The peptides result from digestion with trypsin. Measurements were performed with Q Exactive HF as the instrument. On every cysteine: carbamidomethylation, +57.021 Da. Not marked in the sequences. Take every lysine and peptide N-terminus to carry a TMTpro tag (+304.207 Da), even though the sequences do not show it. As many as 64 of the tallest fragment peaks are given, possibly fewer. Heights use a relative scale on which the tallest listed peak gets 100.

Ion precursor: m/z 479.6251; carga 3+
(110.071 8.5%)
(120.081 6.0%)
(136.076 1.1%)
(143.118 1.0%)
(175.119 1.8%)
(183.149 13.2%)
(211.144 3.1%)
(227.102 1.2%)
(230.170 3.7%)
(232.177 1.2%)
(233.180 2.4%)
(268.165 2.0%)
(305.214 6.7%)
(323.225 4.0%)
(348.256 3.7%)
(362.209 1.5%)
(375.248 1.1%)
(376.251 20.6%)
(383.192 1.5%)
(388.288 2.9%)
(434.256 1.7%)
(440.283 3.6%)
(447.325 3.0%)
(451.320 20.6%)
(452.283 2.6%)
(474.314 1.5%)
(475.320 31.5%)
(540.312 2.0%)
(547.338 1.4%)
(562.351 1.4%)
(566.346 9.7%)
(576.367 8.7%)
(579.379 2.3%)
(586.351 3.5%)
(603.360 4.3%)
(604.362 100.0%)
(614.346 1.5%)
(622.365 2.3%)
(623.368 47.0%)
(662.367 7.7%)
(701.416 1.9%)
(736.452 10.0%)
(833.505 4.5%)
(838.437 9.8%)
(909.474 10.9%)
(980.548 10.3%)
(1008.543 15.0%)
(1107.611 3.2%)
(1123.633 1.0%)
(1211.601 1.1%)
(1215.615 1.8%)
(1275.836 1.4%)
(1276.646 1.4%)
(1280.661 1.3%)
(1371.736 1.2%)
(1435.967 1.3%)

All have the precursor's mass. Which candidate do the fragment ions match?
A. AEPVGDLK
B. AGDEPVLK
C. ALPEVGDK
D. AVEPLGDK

D; AVEPLGDK. The matched b and y ions number 4 for A, 2 for B, 4 for C and 9 for D.

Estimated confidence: 0.99
Assigned peaks: 451.320 = y1 +K, 566.346 = y2 +D, 623.368 = y3 +G, 736.452 = y4 +L, 833.505 = y5 +P, 376.251 = b1 +A, 475.320 = b2 +V, 604.362 = b3 +E, 701.416 = b4 +P, 586.351 = b3-H2O, 348.256 = a1, 447.325 = a2, 576.367 = a3, 183.149 = int(PL-CO), 211.144 = int(PL), 227.102 = int(EP), 268.165 = int(PLG), 383.192 = int(PLGD), 305.214 = cleaved tag